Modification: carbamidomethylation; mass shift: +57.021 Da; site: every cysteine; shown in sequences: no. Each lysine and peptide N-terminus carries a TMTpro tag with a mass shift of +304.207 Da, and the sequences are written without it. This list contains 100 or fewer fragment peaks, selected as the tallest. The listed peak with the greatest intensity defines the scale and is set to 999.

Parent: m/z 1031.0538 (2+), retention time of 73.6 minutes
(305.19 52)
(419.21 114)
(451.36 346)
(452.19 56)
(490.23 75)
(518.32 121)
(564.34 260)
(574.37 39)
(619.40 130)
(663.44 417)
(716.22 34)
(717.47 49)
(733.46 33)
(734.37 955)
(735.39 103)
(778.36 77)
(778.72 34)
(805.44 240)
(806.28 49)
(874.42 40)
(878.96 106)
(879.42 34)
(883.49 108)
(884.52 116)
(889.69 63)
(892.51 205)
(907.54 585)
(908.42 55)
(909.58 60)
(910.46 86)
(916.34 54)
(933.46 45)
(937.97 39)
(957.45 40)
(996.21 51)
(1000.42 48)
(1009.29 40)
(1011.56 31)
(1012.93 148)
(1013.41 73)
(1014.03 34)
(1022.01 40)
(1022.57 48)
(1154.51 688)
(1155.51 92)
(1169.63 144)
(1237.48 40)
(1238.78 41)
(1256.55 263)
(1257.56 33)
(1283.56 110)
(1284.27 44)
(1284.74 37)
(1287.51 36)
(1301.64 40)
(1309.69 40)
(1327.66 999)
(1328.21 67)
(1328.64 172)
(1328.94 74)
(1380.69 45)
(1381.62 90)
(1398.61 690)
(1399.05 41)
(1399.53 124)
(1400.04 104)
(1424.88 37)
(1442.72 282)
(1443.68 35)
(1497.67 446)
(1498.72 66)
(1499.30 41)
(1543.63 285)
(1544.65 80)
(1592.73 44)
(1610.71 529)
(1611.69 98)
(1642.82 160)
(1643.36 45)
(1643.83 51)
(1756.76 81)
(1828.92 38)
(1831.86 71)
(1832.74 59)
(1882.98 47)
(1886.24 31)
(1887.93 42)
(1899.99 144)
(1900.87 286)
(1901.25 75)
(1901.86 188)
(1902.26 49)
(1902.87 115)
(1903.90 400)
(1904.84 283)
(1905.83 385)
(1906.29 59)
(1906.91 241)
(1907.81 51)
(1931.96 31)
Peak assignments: 451.36: y1 +K, 564.34: y2 +L, 663.44: y3 +V, 778.36: y4 +D, 907.54: y5 +E, 1169.63: y7 +FD, 1256.55: y8 +S, 1327.66: y9 +A, 1442.72: y10 +D, 1543.63: y11 +T, 1642.82: y12 +V, 419.21: b1 +N, 518.32: b2 +V, 619.40: b3 +T, 734.37: b4 +D, 805.44: b5 +A, 892.51: b6 +S, 1154.51: b8 +FD, 1283.56: b9 +E, 1398.61: b10 +D, 1497.67: b11 +V, 1610.71: b12 +L, 1238.78: y8-H2O, 1309.69: y9-H2O, 717.47: b4-NH3, 874.42: b6-H2O, 1380.69: b10-H2O, 1381.62: b10-NH3, 1592.73: b12-H2O, 490.23: a2, 1011.56: a7, 1022.01: precursor-H2O 2+, 452.19: y1 M+1, 735.39: b4 M+1, 806.28: b5 M+1, 908.42: y5 M+1, 1155.51: b8 M+1, 1257.56: y8 M+1, 1443.68: y10 M+1, 1498.72: b11 M+1, 1544.65: y11 M+1, 1611.69: b12 M+1
Putative peptide: NVTDASFDEDVLK (99%)
Elemental formula: C78[13C]14H147N17[15N]4O31
Theoretical neutral mass: 2060.0923 Da
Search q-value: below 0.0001
Protein match: Thioredoxin (KY5_4054, A0A291QBS1)
Residues: 7-19
Observed mass: 2060.093 Da

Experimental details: Organism: Streptomyces formicae. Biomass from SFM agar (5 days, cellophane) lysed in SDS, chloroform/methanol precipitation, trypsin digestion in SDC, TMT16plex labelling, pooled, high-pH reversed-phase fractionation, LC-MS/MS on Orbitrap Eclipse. Sample conditions: material: whole-cell biomass; medium: SFM agar; time: 5 days growth. Digestion: trypsin. Instrument: Orbitrap Eclipse (fragmentation by CID). Fragment tolerance: 0.5 m/z.